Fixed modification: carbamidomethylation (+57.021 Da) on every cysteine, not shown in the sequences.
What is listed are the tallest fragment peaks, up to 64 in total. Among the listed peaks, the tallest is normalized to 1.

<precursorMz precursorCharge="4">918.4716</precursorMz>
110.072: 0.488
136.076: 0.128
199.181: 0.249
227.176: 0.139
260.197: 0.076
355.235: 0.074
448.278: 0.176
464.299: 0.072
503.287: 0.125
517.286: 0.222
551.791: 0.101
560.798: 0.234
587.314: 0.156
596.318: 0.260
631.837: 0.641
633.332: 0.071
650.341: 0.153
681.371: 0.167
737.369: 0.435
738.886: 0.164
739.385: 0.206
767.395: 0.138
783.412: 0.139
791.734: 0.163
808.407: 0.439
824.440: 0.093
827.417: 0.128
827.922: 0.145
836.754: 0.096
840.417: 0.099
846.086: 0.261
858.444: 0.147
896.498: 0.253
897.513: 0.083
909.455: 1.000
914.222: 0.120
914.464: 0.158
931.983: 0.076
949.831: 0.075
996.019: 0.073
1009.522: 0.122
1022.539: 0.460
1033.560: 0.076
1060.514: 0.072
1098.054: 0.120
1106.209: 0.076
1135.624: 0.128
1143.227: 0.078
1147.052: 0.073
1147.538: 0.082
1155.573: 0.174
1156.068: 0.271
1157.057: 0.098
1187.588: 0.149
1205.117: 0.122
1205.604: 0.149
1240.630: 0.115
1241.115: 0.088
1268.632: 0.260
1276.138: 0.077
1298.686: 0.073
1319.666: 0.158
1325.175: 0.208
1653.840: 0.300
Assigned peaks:
| m/z | ion |
|---|---|
| 260.20 | y2 |
| 448.28 | y4 |
| 650.34 | y6 |
| 737.37 | y7 |
| 808.41 | y8 |
| 909.46 | y9 |
| 1022.54 | y10 |
| 1135.62 | y11 |
| 1298.69 | y12 |
| 1653.84 | y16 |
| 827.42 | y16++ |
| 1098.05 | y21++ |
| 1155.57 | y22++ |
| 1240.63 | y24++ |
| 1276.14 | y25++ |
| 1319.67 | y26++ |
| 1106.21 | y31+++ |
| 227.18 | b2 |
| 355.24 | b3 |
| 783.41 | b6 |
| 896.50 | b7 |
| 1033.56 | b8 |
| 517.29 | b8++ |
| 560.80 | b9++ |
| 596.32 | b10++ |
| 631.84 | b11++ |
| 681.37 | b12++ |
| 738.89 | b13++ |
| 767.40 | b14++ |
| 1009.52 | b18++ |
| 791.73 | b22+++ |
| 1268.63 | b23++ |
| 846.09 | b23+++ |
| 1325.18 | b24++ |
| 1147.05 | y22-NH3++ |
| 551.79 | b9-H2O++ |
| 587.31 | b10-H2O++ |
| 858.44 | b16-H2O++ |
| 931.98 | b17-H2O++ |
| 199.18 | a2 |
| 914.22 | precursor-NH3++++ |
| 110.07 | H immonium |
| 136.08 | Y immonium |
| 739.39 | b13++ M+1 |
| 827.92 | y16++ M+1 |
| 1156.07 | y22++ M+1 |
Ranking:
* LLQHYQLHSAAVN[Deamidated]GLSFHPSGNYLITASSDSTLK (0.99)
Modified residues: deamidation on N13
Theoretical neutral mass: 3669.8427 Da
Mass error: +4.0 ppm
Cleavages seen: 21 of 33
Protein match: POC1 centriolar protein homolog A (POC1A, Q8NBT0)
Protein positions: 221-254
Organism: Homo sapiens
Neutral mass: 3669.857 Da
Stretches of unproven order: H4-Q6, L15-H18, P19-N22, S29-D30, S31-T32, L33-K34

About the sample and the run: This one is from Homo sapiens. Protease used: trypsin. Fragmentation = HCD.